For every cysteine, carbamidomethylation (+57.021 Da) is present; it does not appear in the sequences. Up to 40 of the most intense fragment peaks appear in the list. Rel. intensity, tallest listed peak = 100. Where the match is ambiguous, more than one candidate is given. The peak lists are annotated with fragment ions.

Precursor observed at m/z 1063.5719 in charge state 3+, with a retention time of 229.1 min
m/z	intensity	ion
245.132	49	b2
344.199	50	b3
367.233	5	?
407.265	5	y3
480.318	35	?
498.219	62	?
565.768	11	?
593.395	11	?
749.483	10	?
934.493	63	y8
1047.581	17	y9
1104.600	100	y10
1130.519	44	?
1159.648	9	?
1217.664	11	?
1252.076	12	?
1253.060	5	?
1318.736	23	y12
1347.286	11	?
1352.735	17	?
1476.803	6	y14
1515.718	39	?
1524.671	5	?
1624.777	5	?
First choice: LMVIGQDDPKVFQLQSATLGLGDQVQFLK, probability 0.90
PTMs: none | Calculated monoisotopic mass: 3187.6951 Da | Precursor mass error: -0.4 ppm | Share of listed intensity explained: 52% | Protein match: Lipopolysaccharide glucosyltransferase I (waaG, Q88QZ1) | Position in protein: 231-259 | Protein's organism: Pseudomonas putida | Residues whose order the peaks leave open: L1-M2, I4-Q15, S16-A17, T18-L19, G22-Q26, F27-K29

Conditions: The sample under study is from Pseudomonas putida KT2440. The sample: strain: PaW85 (KT2440 isogenic); material: whole cells; genotype: rluA deletion; medium: M9 glucose + casamino acids; time: mid-log phase. Proteolytic enzyme: trypsin. Acquisition instrument: LTQ Orbitrap XL.